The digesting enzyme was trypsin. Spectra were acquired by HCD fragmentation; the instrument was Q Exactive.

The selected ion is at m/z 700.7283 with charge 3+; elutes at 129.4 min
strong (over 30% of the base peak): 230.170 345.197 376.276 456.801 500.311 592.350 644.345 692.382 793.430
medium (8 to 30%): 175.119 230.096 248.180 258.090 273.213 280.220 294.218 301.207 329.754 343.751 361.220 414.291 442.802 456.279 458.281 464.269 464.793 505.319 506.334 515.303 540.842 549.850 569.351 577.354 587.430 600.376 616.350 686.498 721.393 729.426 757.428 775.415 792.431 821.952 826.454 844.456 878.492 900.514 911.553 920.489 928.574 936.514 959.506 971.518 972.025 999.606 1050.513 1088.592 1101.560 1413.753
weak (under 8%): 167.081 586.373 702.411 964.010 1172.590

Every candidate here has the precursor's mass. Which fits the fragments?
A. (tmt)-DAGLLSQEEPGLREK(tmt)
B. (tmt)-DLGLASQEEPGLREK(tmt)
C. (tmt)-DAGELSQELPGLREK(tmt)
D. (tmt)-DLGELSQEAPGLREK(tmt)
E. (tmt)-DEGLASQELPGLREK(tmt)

(tmt)-DLGELSQEAPGLREK(tmt), candidate D.

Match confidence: 99%
Annotation: 230.170 -> cleaved tag, 345.197 -> b1+, 376.276 -> y1+, 456.279 -> y6-NH3++, 458.281 -> b2+, 464.793 -> y6++, 500.311 -> y7++, 505.319 -> y2+, 515.303 -> b3+, 616.350 -> a4+, 644.345 -> b4+, 757.428 -> b5+, 821.952 -> y13++, 826.454 -> b6-H2O+, 844.456 -> b6+, 878.492 -> y14++, 911.553 -> y6-NH3+, 928.574 -> y6+, 999.606 -> y7+, 1101.560 -> b8+, 1172.590 -> b9+